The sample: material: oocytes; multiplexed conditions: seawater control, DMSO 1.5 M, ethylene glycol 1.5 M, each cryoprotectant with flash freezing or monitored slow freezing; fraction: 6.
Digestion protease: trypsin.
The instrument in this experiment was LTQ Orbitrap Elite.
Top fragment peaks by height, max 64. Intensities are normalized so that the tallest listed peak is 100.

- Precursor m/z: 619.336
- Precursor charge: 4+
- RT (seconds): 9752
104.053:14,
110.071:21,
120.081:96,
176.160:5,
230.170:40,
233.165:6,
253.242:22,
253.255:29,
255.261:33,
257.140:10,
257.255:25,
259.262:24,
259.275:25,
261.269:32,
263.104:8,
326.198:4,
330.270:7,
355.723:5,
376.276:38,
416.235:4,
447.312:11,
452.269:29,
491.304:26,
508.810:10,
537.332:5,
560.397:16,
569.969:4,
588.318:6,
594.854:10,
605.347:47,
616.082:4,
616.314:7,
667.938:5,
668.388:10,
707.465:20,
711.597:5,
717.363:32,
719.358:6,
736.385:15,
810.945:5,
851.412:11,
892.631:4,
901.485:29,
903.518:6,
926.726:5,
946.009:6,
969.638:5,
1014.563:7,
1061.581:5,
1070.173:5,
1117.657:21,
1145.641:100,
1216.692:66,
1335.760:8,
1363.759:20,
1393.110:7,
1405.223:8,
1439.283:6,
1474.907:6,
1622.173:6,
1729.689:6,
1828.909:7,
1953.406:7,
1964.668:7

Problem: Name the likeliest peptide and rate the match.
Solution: (tmt)-SK(tmt)NDLEAFIFDMNDK(tmt)
Est. probability: 99%
Alternative assignments: none found

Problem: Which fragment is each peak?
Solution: 1145.641 = b6 | 120.081 = imm F | 1216.692 = b7 | 605.347 = y3 | 230.170 = whole tag | 376.276 = y1 | 452.269 = b4(2+) | 491.304 = y2 | 1117.657 = a6 | 1363.759 = b8 | 736.385 = y4 | 104.053 = imm M | 851.412 = y5 | 508.810 = b5(2+) | 1335.760 = a8 | 263.104 = internal FD | 588.318 = y3-17 | 719.358 = y4-17 | 903.518 = b4
Probable second peptide in the scan: (tmt)-DAVSDLALHFLAK(tmt) [z=3] - 416.235 = b2 | 447.312 = y2 | 560.397 = y3 | 707.465 = y4 | 717.363 = b5 | 901.485 = b7 | 1014.563 = b8